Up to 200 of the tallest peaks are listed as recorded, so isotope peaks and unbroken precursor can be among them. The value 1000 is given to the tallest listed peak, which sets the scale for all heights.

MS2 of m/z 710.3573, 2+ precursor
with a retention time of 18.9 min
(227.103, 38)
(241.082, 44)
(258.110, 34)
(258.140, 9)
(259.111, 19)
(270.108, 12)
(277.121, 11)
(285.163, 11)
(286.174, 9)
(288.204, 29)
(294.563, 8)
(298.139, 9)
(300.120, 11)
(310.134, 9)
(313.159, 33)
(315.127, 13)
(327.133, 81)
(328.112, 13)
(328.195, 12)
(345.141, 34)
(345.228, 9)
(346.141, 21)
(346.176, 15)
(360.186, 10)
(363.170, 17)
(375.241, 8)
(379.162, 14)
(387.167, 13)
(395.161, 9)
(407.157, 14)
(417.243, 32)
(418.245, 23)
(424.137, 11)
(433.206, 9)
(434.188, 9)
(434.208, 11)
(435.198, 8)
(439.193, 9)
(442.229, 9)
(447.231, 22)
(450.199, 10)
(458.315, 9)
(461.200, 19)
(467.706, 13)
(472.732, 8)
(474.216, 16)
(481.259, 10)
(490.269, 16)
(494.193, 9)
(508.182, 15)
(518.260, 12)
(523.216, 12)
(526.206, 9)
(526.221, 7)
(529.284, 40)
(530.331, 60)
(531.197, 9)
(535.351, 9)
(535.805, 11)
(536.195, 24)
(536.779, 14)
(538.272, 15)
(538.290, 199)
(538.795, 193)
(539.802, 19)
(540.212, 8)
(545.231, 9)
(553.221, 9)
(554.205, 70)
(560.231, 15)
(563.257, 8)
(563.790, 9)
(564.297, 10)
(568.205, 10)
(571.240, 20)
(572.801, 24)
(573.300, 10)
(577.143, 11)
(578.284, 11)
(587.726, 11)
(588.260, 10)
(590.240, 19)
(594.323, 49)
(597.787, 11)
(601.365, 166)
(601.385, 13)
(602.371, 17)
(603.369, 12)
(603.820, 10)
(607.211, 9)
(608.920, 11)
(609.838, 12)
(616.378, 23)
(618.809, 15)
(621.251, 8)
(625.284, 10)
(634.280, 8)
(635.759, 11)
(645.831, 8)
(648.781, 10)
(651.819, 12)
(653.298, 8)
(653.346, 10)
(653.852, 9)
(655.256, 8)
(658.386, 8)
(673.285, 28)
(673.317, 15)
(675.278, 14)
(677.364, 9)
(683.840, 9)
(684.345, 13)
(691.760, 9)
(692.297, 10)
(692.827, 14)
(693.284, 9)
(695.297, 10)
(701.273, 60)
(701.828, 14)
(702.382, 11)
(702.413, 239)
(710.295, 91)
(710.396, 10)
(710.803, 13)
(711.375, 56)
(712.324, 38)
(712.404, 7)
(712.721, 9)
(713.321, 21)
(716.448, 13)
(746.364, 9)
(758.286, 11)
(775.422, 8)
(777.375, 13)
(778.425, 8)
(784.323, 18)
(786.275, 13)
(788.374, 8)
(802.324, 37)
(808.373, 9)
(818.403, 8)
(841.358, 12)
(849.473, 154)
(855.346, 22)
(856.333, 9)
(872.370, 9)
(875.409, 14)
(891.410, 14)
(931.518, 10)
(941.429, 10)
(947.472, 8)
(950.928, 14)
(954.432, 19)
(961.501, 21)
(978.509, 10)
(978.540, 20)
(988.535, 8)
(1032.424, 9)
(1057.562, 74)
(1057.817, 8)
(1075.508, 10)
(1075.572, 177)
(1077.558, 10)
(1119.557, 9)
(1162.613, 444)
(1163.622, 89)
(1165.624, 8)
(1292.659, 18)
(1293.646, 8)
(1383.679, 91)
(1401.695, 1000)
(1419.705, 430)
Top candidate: QESPEFTALELR - confident, 99%
Modified residues: none
Elemental formula: C62H98N16O22
Theoretical neutral mass: 1418.7042 Da
Intensity explained: 50%
Bonds covered: 9 of 11
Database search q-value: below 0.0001
Source protein: tRNA modification GTPase MnmE (mnmE, B2UPK5)
Position in protein: 408-419
Protein's organism: Akkermansia muciniphila
Order taken from the database: Q1-E2, L11-R12
Annotation:
1162.613,y10
1419.705,parent
702.413,y6
538.290,y9 2+
538.795,y9 2+ M+1
1075.572,y9
601.365,y5
849.473,y7
1163.622,y10 M+1
327.133,b3-H2O
1057.562,y9-H2O
554.205,b5-NH3
530.331,y4
701.273,b6-NH3
241.082,b2-NH3
529.284,y9-H2O 2+
227.103,int PE
802.324,b7-NH3
258.110,b2
345.141,b3
417.243,y3
288.204,y2
572.801,y10-H2O 2+
961.501,y8-NH3
571.240,b5
978.540,y8
461.200,int SPEF
602.371,y5 M+1
328.112,b3-NH3
603.369,y5 M+2
277.121,int EF
481.259,y8-NH3 2+
573.300,y10-H2O 2+ M+1
286.174,int TAL
872.370,b8-H2O
553.221,b5-H2O

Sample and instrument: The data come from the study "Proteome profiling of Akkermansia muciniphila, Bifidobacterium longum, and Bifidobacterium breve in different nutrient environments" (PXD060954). Material from Akkermansia muciniphila ATCC BAA-835 was analysed. Proteins were digested with trypsin. Instrument: timsTOF Pro.